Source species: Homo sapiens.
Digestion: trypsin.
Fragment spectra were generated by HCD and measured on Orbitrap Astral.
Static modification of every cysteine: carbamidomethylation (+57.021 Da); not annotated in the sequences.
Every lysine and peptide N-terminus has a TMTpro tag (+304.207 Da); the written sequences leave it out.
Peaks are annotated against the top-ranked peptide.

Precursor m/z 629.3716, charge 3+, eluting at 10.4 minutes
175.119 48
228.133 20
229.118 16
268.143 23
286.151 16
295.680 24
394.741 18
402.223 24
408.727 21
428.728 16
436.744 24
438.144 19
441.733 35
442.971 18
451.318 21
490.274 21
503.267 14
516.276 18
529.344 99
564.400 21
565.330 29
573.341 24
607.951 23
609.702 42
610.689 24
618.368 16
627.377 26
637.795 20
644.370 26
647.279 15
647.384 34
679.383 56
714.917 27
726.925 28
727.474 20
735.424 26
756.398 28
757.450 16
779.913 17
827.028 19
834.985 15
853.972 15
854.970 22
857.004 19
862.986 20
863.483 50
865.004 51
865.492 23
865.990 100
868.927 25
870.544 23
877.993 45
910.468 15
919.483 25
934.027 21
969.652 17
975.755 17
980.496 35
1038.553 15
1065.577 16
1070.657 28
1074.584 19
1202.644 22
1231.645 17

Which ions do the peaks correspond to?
[(175.119, "y1"), (286.151, "y2-NH3"), (295.680, "b2^2+"), (408.727, "b4^2+"), (529.344, "y4"), (565.330, "b7^2+"), (573.341, "b2-NH3"), (644.370, "y5"), (679.383, "b9^2+"), (726.925, "y12^2+"), (757.450, "y6"), (870.544, "y7"), (1070.657, "y9")]

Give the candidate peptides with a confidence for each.
ERPETVLIDLIQR
Assignment confidence: 99%

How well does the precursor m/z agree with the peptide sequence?
The m/z should be 629.3725 in theory, so the error is -1.5 ppm.